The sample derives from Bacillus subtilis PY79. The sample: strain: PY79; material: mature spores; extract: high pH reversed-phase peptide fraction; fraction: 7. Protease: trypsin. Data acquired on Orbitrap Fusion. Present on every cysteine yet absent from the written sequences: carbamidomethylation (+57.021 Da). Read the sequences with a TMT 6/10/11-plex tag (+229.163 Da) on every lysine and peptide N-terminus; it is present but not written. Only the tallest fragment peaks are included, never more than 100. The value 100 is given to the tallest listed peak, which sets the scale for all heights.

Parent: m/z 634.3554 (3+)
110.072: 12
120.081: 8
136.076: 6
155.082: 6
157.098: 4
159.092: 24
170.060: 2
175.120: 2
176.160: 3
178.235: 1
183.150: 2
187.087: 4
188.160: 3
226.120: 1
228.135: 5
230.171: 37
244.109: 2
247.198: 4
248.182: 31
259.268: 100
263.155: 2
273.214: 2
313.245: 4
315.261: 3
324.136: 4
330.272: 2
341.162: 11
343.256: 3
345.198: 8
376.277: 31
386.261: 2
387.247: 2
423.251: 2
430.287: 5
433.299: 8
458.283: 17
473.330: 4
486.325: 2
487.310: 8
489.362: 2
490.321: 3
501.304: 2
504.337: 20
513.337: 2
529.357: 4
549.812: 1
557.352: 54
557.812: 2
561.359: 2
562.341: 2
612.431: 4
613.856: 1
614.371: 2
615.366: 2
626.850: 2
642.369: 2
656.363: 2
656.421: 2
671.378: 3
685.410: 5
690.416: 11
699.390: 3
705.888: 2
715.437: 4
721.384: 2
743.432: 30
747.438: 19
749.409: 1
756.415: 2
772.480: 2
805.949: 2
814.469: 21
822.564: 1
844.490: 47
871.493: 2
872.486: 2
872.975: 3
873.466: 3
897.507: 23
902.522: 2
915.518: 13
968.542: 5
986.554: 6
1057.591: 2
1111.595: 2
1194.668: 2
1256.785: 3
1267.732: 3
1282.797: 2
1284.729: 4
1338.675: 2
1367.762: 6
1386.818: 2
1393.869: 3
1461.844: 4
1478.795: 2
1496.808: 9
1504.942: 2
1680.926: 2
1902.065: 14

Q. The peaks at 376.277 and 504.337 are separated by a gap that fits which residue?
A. The gap comes to 128.060. The residue that fits is glutamine (Q), residue mass 128.059.

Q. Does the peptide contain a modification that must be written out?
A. Modifications to report: none.

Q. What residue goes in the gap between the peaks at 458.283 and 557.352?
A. Spacing 99.069 -> valine (V), residue mass 99.068.

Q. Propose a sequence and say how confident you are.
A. DIVWATAAPGWQK [highly likely, 90%]

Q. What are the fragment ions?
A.
y1: 376.277
y2: 504.337
y3: 690.416
y4: 747.438
y5: 844.490
b1: 345.198
b2: 458.283
b3: 557.352
b4: 743.432
b5: 814.469
b6: 915.518
b7: 986.554
b8: 1057.591
y2-H2O: 486.325
y2-NH3: 487.310
b6-H2O: 897.507
b7-H2O: 968.542
a2: 430.287
a3: 529.357
a4: 715.437
int PG: 155.082
int APG: 226.120
int GW: 244.109
int PGW: 341.162
immonium W: 159.092
tag ion: 230.171

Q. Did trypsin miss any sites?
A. No site was missed.

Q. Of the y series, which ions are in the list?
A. y1, y2, y3, y4 and y5.

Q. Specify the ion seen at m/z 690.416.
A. The identity of the m/z 690.416 peak is y3: the last 3 residues (WQK), charge 1+.

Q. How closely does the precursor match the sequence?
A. With a calculated m/z of 634.3610, the error comes to -8.9 ppm.